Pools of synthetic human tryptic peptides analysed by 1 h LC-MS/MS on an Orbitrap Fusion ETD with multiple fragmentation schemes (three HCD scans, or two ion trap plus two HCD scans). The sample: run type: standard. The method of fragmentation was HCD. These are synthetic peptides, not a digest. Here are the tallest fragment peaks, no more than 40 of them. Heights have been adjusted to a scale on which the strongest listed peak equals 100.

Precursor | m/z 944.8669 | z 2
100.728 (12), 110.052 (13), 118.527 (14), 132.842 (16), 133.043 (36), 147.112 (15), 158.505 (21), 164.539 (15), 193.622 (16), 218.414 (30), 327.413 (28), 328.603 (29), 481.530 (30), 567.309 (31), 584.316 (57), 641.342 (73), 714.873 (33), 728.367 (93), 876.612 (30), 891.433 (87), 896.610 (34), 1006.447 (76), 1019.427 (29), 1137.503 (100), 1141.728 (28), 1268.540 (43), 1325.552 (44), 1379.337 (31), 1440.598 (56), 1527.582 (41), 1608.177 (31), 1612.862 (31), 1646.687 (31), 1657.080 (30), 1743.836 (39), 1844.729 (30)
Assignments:
| m/z | ion |
|---|---|
| 584.316 | y6 |
| 641.342 | y7 +G |
| 728.367 | y8 +S |
| 891.433 | y9 +Y |
| 1006.447 | y10 +D |
| 1137.503 | y11 +M |
| 1268.540 | y12 +M |
| 1325.552 | y13 +G |
| 1440.598 | y14 +D |
| 133.043 | imm(C(cam)) |
Call: SNC(cam)SDGMMDYSGPPSGAR
Confidence: secure
PTMs: carbamidomethylation on C3
Elemental formula: C73H113N23O30S3
Precursor mass error: +0.4 ppm
Matched intensity: 49%
Bonds covered: 9 of 17